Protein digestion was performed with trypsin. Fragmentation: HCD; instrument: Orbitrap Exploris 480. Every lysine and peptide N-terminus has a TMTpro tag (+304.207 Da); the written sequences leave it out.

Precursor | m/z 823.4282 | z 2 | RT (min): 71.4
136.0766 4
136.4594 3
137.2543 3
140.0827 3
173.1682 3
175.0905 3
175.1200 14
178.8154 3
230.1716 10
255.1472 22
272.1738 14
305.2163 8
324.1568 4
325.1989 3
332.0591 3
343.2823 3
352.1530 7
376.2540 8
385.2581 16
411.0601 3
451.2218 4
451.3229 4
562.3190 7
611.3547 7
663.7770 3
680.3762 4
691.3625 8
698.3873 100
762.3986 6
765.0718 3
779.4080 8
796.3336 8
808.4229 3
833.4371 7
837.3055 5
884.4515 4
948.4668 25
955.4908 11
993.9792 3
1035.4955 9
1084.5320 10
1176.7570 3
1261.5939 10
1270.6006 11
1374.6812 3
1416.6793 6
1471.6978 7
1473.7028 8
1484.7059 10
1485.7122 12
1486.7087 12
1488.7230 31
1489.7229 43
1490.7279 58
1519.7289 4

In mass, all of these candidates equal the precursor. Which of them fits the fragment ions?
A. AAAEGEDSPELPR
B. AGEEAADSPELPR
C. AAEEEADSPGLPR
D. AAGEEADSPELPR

Final answer: B, AGEEAADSPELPR. Matched b and y ions by option: 13 for A, 18 for B, 8 for C and 15 for D.

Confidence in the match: near certain
Matched peaks: y1 = 175.1200, y2-NH3 = 255.1472, y2 = 272.1738, cleaved tag = 305.2163, b1 = 376.2540, y3 = 385.2581, b3 = 562.3190, y5 = 611.3547, y6-H2O = 680.3762, b4 = 691.3625, y6 = 698.3873, b5 = 762.3986, b6 = 833.4371, y8 = 884.4515, b7 = 948.4668, y9 = 955.4908, b8 = 1035.4955, y10 = 1084.5320, b10 = 1261.5939, y12 = 1270.6006, b11 = 1374.6812